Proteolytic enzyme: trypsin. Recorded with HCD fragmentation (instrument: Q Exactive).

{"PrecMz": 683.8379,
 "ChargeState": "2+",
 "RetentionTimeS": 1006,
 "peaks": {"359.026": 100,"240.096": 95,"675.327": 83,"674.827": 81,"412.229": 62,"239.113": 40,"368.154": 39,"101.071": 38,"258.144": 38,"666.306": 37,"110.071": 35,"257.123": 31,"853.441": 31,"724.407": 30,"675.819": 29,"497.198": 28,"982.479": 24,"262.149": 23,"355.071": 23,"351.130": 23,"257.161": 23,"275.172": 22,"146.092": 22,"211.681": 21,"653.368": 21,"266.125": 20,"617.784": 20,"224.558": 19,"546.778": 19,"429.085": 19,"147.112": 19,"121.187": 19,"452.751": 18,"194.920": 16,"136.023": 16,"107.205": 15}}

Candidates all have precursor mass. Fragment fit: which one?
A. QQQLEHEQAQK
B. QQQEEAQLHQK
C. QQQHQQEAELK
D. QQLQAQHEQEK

Answer: B (QQQEEAQLHQK).

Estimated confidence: firm
Identified fragments:
- b2-NH3, 240.096
- precursor-NH3²⁺, 675.327
- precursor-H2O²⁺, 674.827
- y3, 412.229
- b2-H2O, 239.113
- b3-NH3, 368.154
- a1, 101.071
- y2-NH3, 258.144
- imm H, 110.071
- b2, 257.123
- y7, 853.441
- y6, 724.407
- b4-NH3, 497.198
- y8, 982.479
- y2-H2O, 257.161
- y2, 275.172
- y5, 653.368
- int(HQ), 266.125
- y9-H2O²⁺, 546.778
- y1, 147.112